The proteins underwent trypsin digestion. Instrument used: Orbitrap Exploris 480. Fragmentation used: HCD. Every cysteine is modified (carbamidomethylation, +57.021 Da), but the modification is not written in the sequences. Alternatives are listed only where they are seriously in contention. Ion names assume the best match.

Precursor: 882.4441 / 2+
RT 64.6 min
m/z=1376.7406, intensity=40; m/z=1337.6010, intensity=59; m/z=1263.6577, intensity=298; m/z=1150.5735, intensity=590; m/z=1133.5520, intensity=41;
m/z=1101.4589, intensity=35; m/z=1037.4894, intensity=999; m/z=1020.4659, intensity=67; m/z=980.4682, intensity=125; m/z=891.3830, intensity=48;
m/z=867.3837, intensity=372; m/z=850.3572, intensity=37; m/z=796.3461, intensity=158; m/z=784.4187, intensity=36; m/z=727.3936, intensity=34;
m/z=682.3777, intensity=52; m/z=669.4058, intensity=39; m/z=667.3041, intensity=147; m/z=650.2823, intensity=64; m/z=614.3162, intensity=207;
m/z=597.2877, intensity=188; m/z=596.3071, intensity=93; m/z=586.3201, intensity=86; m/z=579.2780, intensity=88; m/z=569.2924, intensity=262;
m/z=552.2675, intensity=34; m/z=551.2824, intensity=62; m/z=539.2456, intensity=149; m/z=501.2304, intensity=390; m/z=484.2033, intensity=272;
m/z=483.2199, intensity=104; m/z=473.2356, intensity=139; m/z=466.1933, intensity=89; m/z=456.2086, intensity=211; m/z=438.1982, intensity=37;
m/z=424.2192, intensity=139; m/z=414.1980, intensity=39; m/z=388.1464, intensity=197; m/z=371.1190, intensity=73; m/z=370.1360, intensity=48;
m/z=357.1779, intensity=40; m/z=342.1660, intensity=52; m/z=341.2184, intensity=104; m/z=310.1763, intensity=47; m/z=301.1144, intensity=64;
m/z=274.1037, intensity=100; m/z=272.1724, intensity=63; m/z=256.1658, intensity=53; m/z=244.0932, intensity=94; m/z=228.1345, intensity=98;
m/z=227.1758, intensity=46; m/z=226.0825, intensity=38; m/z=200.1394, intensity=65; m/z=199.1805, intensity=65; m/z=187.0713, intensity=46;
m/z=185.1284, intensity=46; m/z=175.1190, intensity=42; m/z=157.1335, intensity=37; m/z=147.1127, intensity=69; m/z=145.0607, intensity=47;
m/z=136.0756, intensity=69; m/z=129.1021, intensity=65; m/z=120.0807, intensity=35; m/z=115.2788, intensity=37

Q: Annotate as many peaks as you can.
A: 147.11: y1 +K, 310.18: y2 +Y, 424.22: y3 +N, 539.25: y4 +D, 667.30: y5 +Q, 796.35: y6 +E, 867.38: y7 +A, 980.47: y8 +I, 1037.49: y9 +G, 1150.57: y10 +I, 1263.66: y11 +L, 1376.74: y12 +L, 145.06: b2 +SG, 274.10: b3 +E, 388.15: b4 +N, 501.23: b5 +L, 614.32: b6 +L, 727.39: b7 +I, 784.42: b8 +G, 129.10: y1-H2O, 650.28: y5-NH3, 850.36: y7-NH3, 1020.47: y9-NH3, 1133.55: y10-NH3, 370.14: b4-H2O, 371.12: b4-NH3, 483.22: b5-H2O, 484.20: b5-NH3, 596.31: b6-H2O, 597.29: b6-NH3, 473.24: a5, 586.32: a6, 157.13: int. IA-CO, 185.13: int. IA, 187.07: int. GE, 199.18: int. LL-CO, 200.14: int. NL-CO, 226.08: int. EN-H2O, 227.18: int. LL, 228.13: int. NL, 244.09: int. EN, 301.11: int. GEN, 341.22: int. NLL, 357.18: int. ENL, 414.20: int. GENL, 136.08: immonium Y

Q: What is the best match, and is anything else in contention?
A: SGENLLIGIAEQDNYK
Confidence: 99%